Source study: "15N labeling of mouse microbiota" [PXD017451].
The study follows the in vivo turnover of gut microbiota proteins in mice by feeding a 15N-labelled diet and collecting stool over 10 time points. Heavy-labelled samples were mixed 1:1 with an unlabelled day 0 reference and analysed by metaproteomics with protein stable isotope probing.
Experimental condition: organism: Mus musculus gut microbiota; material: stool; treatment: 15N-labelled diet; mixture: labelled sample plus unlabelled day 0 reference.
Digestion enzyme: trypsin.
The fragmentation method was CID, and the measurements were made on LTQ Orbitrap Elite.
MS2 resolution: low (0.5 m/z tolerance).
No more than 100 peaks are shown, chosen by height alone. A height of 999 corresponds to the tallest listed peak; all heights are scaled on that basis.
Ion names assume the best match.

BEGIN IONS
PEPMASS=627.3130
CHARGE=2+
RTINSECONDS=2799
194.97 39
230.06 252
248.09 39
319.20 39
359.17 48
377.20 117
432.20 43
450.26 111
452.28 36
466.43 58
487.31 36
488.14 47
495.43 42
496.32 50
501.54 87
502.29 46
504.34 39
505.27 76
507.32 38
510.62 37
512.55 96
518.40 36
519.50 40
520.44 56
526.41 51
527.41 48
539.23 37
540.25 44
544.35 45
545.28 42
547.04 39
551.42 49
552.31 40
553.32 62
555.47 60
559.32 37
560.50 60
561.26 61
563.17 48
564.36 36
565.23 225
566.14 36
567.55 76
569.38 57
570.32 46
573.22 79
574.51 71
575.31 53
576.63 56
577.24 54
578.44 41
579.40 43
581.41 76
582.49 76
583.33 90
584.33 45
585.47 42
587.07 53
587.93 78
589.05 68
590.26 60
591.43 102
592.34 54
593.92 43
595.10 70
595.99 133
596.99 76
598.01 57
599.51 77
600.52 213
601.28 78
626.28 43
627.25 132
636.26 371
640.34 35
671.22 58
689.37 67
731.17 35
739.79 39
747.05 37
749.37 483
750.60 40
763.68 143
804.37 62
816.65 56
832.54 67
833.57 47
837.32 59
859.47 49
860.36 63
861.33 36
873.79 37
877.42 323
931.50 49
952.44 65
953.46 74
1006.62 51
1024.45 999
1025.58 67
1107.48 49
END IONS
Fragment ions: 248.09 = y2; 319.20 = y3; 450.26 = y4; 565.23 = y5; 636.26 = y6; 749.37 = y7; 877.42 = y8; 1024.45 = y9; 512.55 = y9(2+); 230.06 = b2; 377.20 = b3; 505.27 = b4; 689.37 = b6; 804.37 = b7; 1107.48 = b10; 432.20 = y4-H2O; 860.36 = y8-NH3; 359.17 = b3-H2O; 487.31 = b4-H2O; 488.14 = b4-NH3; 566.14 = y5 13C; 861.33 = y8-NH3 13C; 1025.58 = y9 13C
Match: TQFQLADMATK
How sure: 99%
Chemical formula: C54H88N14O18S
Mass error: -0.6 ppm
Share of listed intensity explained: 45%
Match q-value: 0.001
Precursor neutral mass: 1252.611 Da
Specificity: one end was not made by the enzyme
Order not shown by the fragments: T1-Q2